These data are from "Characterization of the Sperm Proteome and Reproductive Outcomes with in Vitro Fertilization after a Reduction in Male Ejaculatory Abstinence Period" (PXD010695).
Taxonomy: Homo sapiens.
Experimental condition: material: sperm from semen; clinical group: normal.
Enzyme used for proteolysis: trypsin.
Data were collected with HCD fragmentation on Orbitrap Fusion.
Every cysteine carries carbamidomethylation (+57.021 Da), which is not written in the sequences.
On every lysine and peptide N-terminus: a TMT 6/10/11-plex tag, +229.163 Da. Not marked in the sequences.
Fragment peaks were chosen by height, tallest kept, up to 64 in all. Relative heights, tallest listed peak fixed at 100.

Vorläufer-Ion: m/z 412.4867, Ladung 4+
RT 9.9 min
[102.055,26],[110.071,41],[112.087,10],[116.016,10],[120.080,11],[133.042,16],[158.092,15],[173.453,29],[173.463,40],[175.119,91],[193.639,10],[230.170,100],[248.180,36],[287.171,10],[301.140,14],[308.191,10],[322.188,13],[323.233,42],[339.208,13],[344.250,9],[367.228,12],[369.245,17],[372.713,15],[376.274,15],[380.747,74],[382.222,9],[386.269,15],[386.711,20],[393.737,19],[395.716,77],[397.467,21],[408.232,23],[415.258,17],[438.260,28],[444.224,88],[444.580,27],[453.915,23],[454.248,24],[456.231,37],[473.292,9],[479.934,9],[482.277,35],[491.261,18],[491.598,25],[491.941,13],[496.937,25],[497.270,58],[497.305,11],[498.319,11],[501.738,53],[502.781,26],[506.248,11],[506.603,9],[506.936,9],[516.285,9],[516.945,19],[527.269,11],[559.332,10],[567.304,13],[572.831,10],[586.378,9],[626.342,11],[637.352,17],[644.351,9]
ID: RQEEN[+0.9840]DKLR 0.99
Mass error: +1.4 ppm; Matched intensity: 47%; Bonds covered: 8 of 8; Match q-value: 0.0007; Protein match: Spectrin alpha chain, non-erythrocytic 1 (SPTAN1, Q13813); Protein positions: 2199-2207; Stretches of unproven order: none
Peak identities: E immonium (102.055) | R-NH3 immonium (112.087) | y1-NH3 (158.092) | y1 (175.119) | b1 2+ (193.639) | cleaved tag (230.170) | b3 2+ (322.188) | y3 2+ (323.233) | y4 2+ (380.747) | b1 (386.269) | b4 2+ (386.711) | precursor-NH3 4+ (408.232) | y5 2+ (438.260) | b5 2+ (444.224) | b7 3+ (453.915) | b7 3+ M+1 (454.248) | b2-NH3 (497.305) | b6 2+ (501.738) | y6 2+ (502.781) | y7 2+ (567.304) | internal-DKL (586.378) | b3-NH3 (626.342)